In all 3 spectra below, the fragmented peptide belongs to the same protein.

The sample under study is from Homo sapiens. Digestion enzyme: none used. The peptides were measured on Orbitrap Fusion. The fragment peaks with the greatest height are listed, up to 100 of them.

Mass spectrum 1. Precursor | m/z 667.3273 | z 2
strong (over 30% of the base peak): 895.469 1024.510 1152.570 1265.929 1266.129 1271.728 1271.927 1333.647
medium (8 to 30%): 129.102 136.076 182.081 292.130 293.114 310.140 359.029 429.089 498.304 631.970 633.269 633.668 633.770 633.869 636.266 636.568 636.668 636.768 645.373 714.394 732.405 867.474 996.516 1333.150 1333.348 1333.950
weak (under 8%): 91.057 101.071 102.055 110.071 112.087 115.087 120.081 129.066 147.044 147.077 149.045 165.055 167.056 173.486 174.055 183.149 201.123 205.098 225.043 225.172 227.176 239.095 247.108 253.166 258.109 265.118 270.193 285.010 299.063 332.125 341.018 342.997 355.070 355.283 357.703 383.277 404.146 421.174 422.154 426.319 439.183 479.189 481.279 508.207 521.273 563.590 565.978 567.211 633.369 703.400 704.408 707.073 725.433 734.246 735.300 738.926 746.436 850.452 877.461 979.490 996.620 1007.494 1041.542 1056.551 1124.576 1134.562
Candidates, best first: {"RLLDFSYEQY": "very strong"}
Explained peaks:
m/z 182.081: y(1)
m/z 310.140: y(2)
m/z 439.183: y(3)
m/z 270.193: b(2)
m/z 383.277: b(3)
m/z 498.304: b(4)
m/z 645.373: b(5)
m/z 732.405: b(6)
m/z 895.469: b(7)
m/z 1024.510: b(8)
m/z 1152.570: b(9)
m/z 292.130: y(2)-18
m/z 293.114: y(2)-17
m/z 421.174: y(3)-18
m/z 422.154: y(3)-17
m/z 253.166: b(2)-17
m/z 481.279: b(4)-17
m/z 714.394: b(6)-18
m/z 357.703: b(6)-18(2+)
m/z 877.461: b(7)-18
m/z 1007.494: b(8)-17
m/z 1134.562: b(9)-18
m/z 355.283: a(3)
m/z 704.408: a(6)
m/z 867.474: a(7)
m/z 996.516: a(8)
m/z 1124.576: a(9)
m/z 1333.647: prec
m/z 508.207: internal SYEQ
m/z 101.071: Imm-Q
m/z 102.055: Imm-E
m/z 112.087: Imm-R-17
m/z 120.081: Imm-F
m/z 136.076: Imm-Y

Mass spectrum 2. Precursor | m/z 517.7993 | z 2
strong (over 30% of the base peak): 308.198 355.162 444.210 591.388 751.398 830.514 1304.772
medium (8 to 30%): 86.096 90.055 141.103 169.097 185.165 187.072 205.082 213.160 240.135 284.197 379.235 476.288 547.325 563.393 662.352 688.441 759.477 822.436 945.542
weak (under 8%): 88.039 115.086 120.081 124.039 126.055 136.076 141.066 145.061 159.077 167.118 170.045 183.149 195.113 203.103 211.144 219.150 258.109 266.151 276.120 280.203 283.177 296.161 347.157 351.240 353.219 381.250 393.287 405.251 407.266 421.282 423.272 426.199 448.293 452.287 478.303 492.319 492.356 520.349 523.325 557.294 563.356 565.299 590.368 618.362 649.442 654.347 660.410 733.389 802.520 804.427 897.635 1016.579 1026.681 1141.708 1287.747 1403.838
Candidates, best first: {"LVAPPLPAADA": "very strong"}
Explained peaks:
m/z 90.055: y(1)
m/z 205.082: y(2)
m/z 276.120: y(3)
m/z 347.157: y(4)
m/z 444.210: y(5)
m/z 557.294: y(6)
m/z 654.347: y(7)
m/z 751.398: y(8)
m/z 822.436: y(9)
m/z 213.160: b(2)
m/z 284.197: b(3)
m/z 381.250: b(4)
m/z 478.303: b(5)
m/z 591.388: b(6)
m/z 688.441: b(7)
m/z 759.477: b(8)
m/z 830.514: b(9)
m/z 945.542: b(10)
m/z 187.072: y(2)-18
m/z 258.109: y(3)-18
m/z 426.199: y(5)-18
m/z 733.389: y(8)-18
m/z 804.427: y(9)-18
m/z 185.165: a(2)
m/z 563.393: a(6)
m/z 802.520: a(9)
m/z 141.103: internal AP-28
m/z 167.118: internal PP-28
m/z 169.097: internal AP
m/z 183.149: internal PL-28
m/z 195.113: internal PP
m/z 211.144: internal PL
m/z 240.135: internal PAA
m/z 266.151: internal APP
m/z 308.198: internal PPL
m/z 353.219: internal LPAA
m/z 355.162: internal PAAD
m/z 379.235: internal APPL
m/z 405.251: internal PPLP
m/z 476.288: internal PPLPA
m/z 547.325: internal PPLPAA
m/z 565.299: internal PLPAAD
m/z 86.096: Imm-L/I
m/z 88.039: Imm-D

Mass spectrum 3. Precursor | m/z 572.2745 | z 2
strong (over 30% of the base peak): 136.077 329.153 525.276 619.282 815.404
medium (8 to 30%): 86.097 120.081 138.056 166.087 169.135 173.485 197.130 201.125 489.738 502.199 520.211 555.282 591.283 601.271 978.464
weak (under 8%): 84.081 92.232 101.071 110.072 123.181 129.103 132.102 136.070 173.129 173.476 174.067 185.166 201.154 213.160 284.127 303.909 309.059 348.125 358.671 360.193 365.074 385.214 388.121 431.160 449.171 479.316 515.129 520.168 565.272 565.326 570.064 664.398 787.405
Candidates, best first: {"AM(ox)ETAVPVYF": "very strong"}
Explained peaks:
m/z 166.087: y(1)
m/z 329.153: y(2)
m/z 525.276: y(4)
m/z 348.125: b(3)
m/z 449.171: b(4)
m/z 520.211: b(5)
m/z 619.282: b(6)
m/z 815.404: b(8)
m/z 978.464: b(9)
m/z 284.127: b(3)-64
m/z 431.160: b(4)-18
m/z 502.199: b(5)-18
m/z 555.282: b(6)-64
m/z 601.271: b(6)-18
m/z 591.283: a(6)
m/z 787.405: a(8)
m/z 169.135: internal VP-28
m/z 197.130: internal VP
m/z 360.193: internal PVY
m/z 120.081: Imm-F
m/z 136.077: Imm-Y

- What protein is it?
  BOS complex subunit NCLN (NCLN, Q969V3).

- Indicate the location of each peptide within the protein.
  LVAPPLPAADA (32-42), RLLDFSYEQY (88-97), AMETAVPVYF (136-145).

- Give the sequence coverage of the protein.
  31/563 residues (6%).